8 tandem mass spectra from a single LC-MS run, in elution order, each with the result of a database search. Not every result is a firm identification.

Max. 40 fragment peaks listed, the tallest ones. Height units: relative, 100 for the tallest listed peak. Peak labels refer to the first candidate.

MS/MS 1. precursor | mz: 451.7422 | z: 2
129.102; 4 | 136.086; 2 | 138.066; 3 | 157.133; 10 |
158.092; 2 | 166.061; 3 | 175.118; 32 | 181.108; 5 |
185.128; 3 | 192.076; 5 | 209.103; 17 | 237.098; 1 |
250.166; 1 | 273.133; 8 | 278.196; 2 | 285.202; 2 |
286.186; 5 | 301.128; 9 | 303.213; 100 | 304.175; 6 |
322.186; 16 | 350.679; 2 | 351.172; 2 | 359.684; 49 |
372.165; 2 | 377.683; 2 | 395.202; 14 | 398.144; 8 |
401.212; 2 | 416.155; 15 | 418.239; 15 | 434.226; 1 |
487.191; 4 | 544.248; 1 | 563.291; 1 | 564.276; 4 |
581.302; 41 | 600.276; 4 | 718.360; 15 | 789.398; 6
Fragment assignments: 175.118 [y1], 209.103 [b2], 372.165 [b3], 487.191 [b4], 158.092 [y1-NH3], 181.108 [a2]
Top candidate: HAYDKLR [likely] / HAYDLKR [unlikely]

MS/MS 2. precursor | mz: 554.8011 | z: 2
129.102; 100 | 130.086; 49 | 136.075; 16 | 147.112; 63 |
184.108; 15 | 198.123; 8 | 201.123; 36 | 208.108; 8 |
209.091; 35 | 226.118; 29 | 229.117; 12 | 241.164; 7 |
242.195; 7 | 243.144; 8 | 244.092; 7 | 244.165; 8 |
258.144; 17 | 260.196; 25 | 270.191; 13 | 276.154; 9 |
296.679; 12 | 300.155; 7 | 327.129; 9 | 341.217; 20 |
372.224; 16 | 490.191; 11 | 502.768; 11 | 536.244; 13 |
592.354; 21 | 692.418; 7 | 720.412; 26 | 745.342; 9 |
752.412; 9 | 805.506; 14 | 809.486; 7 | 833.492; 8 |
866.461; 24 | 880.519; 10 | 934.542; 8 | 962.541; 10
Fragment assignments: 147.112 [y1], 260.196 [y2], 752.412 [y6], 866.461 [y7], 243.144 [b2], 129.102 [y1-H2O], 130.086 [y1-NH3], 226.118 [b2-NH3], 136.075 [immonium Y]
Top candidate: NKNETYVLK [confident]
Probable co-eluting peptide: RLPPQQIEK (2+, m/z 554.82): 270.191 [b2], 276.154 [y2], 592.354 [b5], 720.412 [b6], 833.492 [b7], 962.541 [b8]

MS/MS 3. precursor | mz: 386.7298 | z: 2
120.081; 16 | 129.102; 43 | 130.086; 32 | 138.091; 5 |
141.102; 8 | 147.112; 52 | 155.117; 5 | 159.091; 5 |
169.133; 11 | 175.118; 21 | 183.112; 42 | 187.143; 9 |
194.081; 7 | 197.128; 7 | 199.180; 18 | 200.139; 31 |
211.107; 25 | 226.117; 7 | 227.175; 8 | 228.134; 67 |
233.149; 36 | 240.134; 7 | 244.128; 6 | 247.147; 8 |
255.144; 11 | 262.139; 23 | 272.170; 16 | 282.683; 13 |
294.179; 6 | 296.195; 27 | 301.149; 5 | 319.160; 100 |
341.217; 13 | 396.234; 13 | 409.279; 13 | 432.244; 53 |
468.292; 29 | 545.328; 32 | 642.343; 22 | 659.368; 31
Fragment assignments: 147.112 [y1], 262.139 [y2], 319.160 [y3], 432.244 [y4], 545.328 [y5], 659.368 [y6], 228.134 [b2], 341.217 [b3], 129.102 [y1-H2O], 130.086 [y1-NH3], 244.128 [y2-H2O], 301.149 [y3-H2O], 642.343 [y6-NH3], 211.107 [b2-NH3], 200.139 [a2], 199.180 [internal LI-CO], 227.175 [internal LI]
Top candidate: LNLIGDK [confident]

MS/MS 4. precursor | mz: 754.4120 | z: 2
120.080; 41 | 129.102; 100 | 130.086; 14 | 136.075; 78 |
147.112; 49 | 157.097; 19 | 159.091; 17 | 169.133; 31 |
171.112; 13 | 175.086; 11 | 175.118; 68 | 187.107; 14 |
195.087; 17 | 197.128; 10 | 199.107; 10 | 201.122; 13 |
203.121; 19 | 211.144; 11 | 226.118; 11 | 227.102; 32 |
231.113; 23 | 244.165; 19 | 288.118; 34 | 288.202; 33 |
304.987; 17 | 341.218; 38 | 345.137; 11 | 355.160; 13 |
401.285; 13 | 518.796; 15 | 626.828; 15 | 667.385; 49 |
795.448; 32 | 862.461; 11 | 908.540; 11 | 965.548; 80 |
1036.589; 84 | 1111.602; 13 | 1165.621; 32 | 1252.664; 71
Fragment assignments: 175.118 [y1], 288.202 [y2], 401.285 [y3], 667.385 [y5], 795.448 [y6], 965.548 [y8], 1036.589 [y9], 518.796 [y9++], 1165.621 [y10], 1252.664 [y11], 626.828 [y11++], 157.097 [b2], 129.102 [a2], 171.112 [internal GL], 187.107 [internal VS], 288.118 [internal SEA], 345.137 [internal SEAG]
Top candidate: VGVSEAGLQHEILR [confident]

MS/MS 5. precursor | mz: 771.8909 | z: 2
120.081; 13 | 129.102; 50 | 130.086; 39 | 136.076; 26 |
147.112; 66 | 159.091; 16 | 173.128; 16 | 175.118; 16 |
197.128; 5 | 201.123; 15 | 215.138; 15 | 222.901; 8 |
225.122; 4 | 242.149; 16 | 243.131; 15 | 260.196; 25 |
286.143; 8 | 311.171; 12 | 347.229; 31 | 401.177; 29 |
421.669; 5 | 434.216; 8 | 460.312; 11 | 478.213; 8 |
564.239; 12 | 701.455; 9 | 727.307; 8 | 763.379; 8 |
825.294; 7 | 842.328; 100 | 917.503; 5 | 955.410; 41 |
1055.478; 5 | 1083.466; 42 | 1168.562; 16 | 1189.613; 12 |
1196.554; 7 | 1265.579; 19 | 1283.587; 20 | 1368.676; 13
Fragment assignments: 147.112 [y1], 260.196 [y2], 347.229 [y3], 460.312 [y4], 701.455 [y6], 401.177 [b3], 564.239 [b4], 727.307 [b5], 842.328 [b6], 421.669 [b6++], 955.410 [b7], 478.213 [b7++], 1083.466 [b8], 1196.554 [b9], 1283.587 [b10], 129.102 [y1-H2O], 130.086 [y1-NH3], 1368.676 [y11-H2O], 825.294 [b6-NH3], 1265.579 [b10-H2O], 1055.478 [a8], 1168.562 [a9], 763.379 [prec-NH3++], 173.128 [internal LS-CO], 201.123 [internal LS], 242.149 [internal IQ], 136.076 [immonium Y]
Top candidate: REDYYDIQLSIK [confident]

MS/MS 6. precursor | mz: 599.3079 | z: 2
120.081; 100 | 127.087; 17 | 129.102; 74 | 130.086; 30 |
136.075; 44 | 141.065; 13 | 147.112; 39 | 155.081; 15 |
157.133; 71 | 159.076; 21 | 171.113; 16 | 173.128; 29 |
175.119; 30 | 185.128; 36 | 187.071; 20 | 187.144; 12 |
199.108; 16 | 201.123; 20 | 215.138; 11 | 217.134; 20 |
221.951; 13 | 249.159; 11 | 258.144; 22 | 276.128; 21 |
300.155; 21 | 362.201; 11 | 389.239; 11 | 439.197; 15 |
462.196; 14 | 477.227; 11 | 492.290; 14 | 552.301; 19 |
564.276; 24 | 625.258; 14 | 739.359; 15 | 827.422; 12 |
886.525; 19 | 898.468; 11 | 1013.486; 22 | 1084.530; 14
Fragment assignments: 147.112 [y1], 389.239 [y3], 552.301 [y4], 827.422 [y6], 898.468 [y7], 1013.486 [y8], 1084.530 [y9], 185.128 [b2], 300.155 [b3], 129.102 [y1-H2O], 130.086 [y1-NH3], 258.144 [y2-H2O], 157.133 [a2], 159.076 [internal AD-CO], 187.071 [internal AD], 439.197 [internal FQY], 462.196 [internal DAFQ], 120.081 [immonium F], 136.075 [immonium Y]
Top candidate: LADAFQYIEK [confident]

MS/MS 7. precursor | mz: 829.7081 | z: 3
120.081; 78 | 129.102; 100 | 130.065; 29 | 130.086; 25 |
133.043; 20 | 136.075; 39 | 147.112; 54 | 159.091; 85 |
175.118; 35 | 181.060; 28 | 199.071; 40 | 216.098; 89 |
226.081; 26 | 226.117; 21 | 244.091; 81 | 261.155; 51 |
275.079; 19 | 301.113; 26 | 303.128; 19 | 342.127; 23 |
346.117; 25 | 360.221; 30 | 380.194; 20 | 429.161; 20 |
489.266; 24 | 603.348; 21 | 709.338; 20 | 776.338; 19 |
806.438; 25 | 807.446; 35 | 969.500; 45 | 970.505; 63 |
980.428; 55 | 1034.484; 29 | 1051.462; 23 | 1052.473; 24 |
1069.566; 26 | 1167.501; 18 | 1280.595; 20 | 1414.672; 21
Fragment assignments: 147.112 [y1], 776.338 [y6], 980.428 [y8], 1051.462 [y9], 129.102 [y1-H2O], 130.086 [y1-NH3], 120.081 [immonium F], 159.091 [immonium W], 1052.473 [y9 13C]
Top candidate: KWTGTQFGQWDTAGFENEEQK [possible]
Probable co-eluting peptide: NEGC(cam)QVYGFLEVNK (2+, m/z 828.88): 244.091 [b2], 261.155 [y2], 301.113 [b3], 489.266 [y4], 806.438 [y7], 969.500 [y8]

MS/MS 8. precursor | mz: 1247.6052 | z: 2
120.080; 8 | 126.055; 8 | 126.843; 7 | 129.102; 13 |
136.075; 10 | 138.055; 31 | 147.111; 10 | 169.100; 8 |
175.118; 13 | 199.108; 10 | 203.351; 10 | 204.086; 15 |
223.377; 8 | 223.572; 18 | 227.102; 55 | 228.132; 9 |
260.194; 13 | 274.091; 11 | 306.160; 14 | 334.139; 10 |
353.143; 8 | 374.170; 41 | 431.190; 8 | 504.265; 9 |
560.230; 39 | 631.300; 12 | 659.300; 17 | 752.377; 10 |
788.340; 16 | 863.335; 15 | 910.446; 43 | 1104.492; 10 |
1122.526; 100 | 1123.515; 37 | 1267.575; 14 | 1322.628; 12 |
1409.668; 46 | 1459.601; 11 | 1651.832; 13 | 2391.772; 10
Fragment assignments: 147.111 [y1], 260.194 [y2], 504.265 [y4], 752.377 [y6], 910.446 [y8], 1122.526 [y10], 1322.628 [y12], 1409.668 [y13], 1651.832 [y15], 129.102 [y1-H2O], 1104.492 [y10-H2O], 334.139 [internal EFG], 374.170 [internal PEF], 431.190 [internal PEFG], 560.230 [internal PEFGE], 659.300 [internal PEFGEV], 120.080 [immonium F]
Top candidate: ALPEFGEVEISSLPDGTTFEDIK [probable]

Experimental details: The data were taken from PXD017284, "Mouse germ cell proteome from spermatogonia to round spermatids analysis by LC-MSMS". Source organism: Mus musculus. Recorded for this sample: material: male germ cells; fraction: fraction 2. The enzyme used for digestion was trypsin. The measurements used Q Exactive HF as the mass spectrometer and HCD for fragmentation.